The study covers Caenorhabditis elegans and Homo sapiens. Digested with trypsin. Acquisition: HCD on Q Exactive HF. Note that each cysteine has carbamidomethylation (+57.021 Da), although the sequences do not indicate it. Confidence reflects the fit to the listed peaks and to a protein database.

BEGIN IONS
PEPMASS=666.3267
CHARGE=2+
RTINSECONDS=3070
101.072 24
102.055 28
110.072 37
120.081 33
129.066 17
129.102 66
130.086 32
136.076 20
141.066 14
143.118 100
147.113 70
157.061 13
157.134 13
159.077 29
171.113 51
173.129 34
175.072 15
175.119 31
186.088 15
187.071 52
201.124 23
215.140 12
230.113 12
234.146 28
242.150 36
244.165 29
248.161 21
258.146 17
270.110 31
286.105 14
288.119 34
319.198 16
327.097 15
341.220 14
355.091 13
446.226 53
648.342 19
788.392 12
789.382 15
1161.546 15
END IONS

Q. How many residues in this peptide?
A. A total of 13 residues.

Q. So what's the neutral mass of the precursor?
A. Computed: 1330.639 Da. Method: (m/z − 1.00728) × 2.

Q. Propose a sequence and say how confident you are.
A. GISDGLQNTPN[Deamidated]SK
How sure: high, 95%
Next best: none

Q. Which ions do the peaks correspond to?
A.
mz,ion
147.113,y1
234.146,y2
446.226,y4
789.382,y7
1161.546,y11
171.113,b2
258.146,b3
129.102,y1-H2O
130.086,y1-NH3
143.118,a2
101.072,imm Q

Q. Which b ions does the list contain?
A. b2 and b3.

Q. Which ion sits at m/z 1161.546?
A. Peak at m/z 1161.546, assigned y11: the last 11 residues (SDGLQNTPNSK), charge 1+.